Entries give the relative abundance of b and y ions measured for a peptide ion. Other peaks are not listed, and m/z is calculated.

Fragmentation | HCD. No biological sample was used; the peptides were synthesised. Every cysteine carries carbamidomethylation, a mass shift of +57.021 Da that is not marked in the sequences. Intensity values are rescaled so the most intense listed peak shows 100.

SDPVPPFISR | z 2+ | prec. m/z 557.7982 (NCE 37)
175.1190 5 y1
203.0663 5 b2
262.1510 2 y2
300.1190 18 b3
310.1818 20 y5 2+
358.7081 59 y6 2+
375.2350 3 y3
399.1874 2 b4
522.3035 7 y4
619.3562 31 y5
716.4090 100 y6
815.4774 5 y7
912.5302 10 y8

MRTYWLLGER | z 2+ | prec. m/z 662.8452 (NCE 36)
175.1190 100 y1
288.1489 11 b2
361.1830 17 y3
474.2671 42 y4
511.2680 10 b8 2+
587.3511 41 y5
738.3392 26 b5
773.4304 53 y6
851.4233 49 b6
936.4938 81 y7
964.5073 11 b7
1021.5288 13 b8
1037.5415 90 y8
1150.5714 17 b9

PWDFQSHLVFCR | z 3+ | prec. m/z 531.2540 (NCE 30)
175.1190 6 y1
284.1393 19 b2
335.1496 6 y2
399.1663 10 b3
416.2184 12 y6 2+
449.6957 22 b7 2+
459.7343 8 y7 2+
482.2180 31 y3
506.2378 10 b8 2+
523.7637 7 y8 2+
546.2347 3 b4
555.7720 3 b9 2+
581.2864 55 y4
597.2979 39 y9 2+
654.8113 93 y10 2+
674.2933 3 b5
694.3705 51 y5
747.8510 100 y11 2+
761.3253 5 b6
831.4294 17 y6
898.3842 4 b7
918.4614 24 y7
1046.5200 7 y8
1193.5884 3 y9
1308.6154 2 y10

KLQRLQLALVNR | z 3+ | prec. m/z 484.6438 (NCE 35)
175.1190 11 y1
242.1863 1 b2
289.1619 4 y2
320.2187 2 b5 2+
370.2449 2 b3
384.2480 4 b6 2+
388.2303 11 y3
440.7900 3 b7 2+
476.3085 4 b8 2+
501.3144 17 y4
532.8506 2 b9 2+
541.8433 5 y9 2+
572.3515 20 y5
605.8726 59 y10 2+
639.4062 4 b11 2+
662.4146 100 y11 2+
685.4355 10 y6
767.4886 2 b6
813.4941 3 y7
926.5782 3 y8

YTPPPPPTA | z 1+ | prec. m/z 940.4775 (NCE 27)
288.1554 3 y3
385.2082 19 y4
459.2238 1 b4
482.2609 49 y5
556.2766 2 b5
579.3137 19 y6
676.3665 100 y7

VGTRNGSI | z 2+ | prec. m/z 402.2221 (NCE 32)
132.1019 16 y1
157.0972 7 b2
219.1339 5 y2
414.2459 3 b4
528.2889 3 b5
546.2994 5 y5
585.3104 7 b6
647.3471 20 y6
672.3423 19 b7
704.3686 100 y7

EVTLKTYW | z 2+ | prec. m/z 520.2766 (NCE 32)
205.0972 100 y1
229.1183 24 b2
330.1660 4 b3
368.1605 18 y2
406.2211 5 y6 2+
469.2082 6 y3
597.3031 73 y4
672.3926 4 b6
710.3872 31 y5
811.4349 55 y6